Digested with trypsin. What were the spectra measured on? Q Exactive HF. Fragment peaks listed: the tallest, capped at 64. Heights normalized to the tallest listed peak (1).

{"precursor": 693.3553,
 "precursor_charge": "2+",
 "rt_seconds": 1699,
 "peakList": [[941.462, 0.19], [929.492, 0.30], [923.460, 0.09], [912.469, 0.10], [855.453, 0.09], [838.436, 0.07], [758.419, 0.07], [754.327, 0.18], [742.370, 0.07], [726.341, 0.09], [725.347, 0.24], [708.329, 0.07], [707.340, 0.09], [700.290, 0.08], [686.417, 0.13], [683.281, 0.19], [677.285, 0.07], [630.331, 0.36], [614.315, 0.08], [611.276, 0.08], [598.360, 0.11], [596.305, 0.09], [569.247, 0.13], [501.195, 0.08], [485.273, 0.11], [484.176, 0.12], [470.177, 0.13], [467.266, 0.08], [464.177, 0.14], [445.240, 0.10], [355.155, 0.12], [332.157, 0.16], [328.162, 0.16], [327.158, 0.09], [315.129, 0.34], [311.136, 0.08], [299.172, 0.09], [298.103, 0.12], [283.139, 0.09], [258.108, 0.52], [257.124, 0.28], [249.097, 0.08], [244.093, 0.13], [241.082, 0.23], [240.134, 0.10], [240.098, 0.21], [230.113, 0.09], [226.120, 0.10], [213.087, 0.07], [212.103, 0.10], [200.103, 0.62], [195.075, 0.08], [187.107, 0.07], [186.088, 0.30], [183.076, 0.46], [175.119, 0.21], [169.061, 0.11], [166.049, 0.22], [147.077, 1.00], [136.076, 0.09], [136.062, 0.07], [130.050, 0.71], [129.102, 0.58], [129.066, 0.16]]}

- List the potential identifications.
  1) AQQENEKLIGQQ (0.99)

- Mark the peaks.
  * 147.077 = y1+
* 130.050 = y1-NH3+
* 200.103 = b2+
* 258.108 = y2-NH3+
* 183.076 = b2-NH3+
* 315.129 = y3-NH3+
* 186.088 = int. GQ
* 257.124 = y2-H2O+
* 941.462 = b8+
* 332.157 = y3+
* 129.066 = y1-H2O+
* 328.162 = b3+
* 244.093 = int. EN
* 686.417 = y6+
* 485.273 = int. NEKL
* 445.240 = y4+
* 299.172 = int. IGQ
* 923.460 = b8-H2O+
* 700.290 = b6+
* 311.136 = b3-NH3+
* 501.195 = int. QENE

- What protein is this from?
  Ran-specific GTPase-activating protein 1 (ALT_7021, A0AAN4PND2, Aspergillus lentulus), residues 236 to 247 (not unique: other genes encoding it, 3).

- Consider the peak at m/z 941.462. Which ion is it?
  The peak at m/z 941.462 comes from b8+, that is, the first 8 residues (AQQENEKL), charge 1+.